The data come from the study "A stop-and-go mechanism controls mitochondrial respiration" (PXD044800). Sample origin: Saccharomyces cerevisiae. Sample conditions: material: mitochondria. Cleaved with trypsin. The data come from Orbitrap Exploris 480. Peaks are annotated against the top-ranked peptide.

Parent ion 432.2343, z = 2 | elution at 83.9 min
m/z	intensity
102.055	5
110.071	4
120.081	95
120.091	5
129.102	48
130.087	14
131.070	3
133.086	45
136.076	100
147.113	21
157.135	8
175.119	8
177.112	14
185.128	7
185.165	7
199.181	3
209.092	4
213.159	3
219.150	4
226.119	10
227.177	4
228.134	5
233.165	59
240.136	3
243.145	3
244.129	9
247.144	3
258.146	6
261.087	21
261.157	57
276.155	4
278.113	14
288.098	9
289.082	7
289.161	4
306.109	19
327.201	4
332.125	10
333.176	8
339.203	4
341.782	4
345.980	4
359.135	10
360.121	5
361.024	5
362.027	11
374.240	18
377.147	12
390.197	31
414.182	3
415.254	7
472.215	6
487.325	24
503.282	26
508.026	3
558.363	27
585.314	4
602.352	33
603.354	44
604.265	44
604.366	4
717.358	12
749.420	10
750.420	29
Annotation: none made
Possible peptides: unidentified